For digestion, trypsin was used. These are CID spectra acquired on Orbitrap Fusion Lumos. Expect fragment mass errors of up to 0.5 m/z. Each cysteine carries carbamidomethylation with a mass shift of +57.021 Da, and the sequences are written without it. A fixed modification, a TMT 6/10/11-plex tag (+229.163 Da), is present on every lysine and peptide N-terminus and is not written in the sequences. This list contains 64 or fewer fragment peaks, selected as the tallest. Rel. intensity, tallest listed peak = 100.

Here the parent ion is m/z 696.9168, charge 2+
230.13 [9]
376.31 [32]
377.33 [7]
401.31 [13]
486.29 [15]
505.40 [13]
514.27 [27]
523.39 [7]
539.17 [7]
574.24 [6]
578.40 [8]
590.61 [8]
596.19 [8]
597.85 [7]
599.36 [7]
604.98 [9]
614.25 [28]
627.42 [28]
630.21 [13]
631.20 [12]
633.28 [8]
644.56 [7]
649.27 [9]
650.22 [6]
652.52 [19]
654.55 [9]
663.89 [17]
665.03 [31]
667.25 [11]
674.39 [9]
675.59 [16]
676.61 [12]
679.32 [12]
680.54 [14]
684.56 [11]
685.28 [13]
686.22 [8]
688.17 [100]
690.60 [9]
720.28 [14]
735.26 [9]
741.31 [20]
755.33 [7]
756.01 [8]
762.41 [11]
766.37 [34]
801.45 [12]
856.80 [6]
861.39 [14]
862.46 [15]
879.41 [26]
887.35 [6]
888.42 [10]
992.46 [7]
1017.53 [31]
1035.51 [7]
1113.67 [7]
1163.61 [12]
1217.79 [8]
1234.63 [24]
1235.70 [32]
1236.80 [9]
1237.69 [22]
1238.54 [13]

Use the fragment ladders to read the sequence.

For the precursor at m/z 696.9168 in charge state 2+, the neutral mass is 1391.819 Da.

y series | from C-terminus | start H2O + H+ (19.018):
y1 376.31: +357.29 = K(+229.16)
y2 505.40: +129.09 = E
y3 652.52: +147.12 = F
y4 766.37: +113.85 = N
y5 879.41: +113.04 = L/I
y6 992.46: +113.05 = L/I
Whole peptide (MH+) minus the last y ion: 400.37 = a gap that fits G + N, after taking off the terminal +229.16 (order open)

With a proton (1.007) as the starting point, the b ladder from the N-terminus reads:
b2 401.31: +400.30 = a gap that fits G + N, after taking off the terminal +229.16 (order open)
b3 514.27: +112.96 = L/I
b4 627.42: +113.15 = L/I
b5 741.31: +113.89 = N
b6 888.42: +147.11 = F
b7 1017.53: +129.11 = E
Remainder from the last b ion to MH+ minus water: 357.29 = K(+229.16)

Partial sequence: [gap 400.30]LLNFEK. L stands for leucine or isoleucine, which have the same mass.

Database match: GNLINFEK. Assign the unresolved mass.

(+229.16)-GN weighs 400.227, for the gap of 400.30.
The peptide's calculated mass is 1391.818 Da.

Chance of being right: 0.99
Peak labels: 376.31: y1, 377.33: y1 isotope, 401.31: b2, 486.29: a3, 505.40: y2, 514.27: b3, 599.36: a4, 627.42: b4, 652.52: y3, 688.17: parent-H2O²⁺, 741.31: b5, 766.37: y4, 861.39: y5-H2O, 862.46: y5-NH3, 879.41: y5, 888.42: b6, 992.46: y6, 1017.53: b7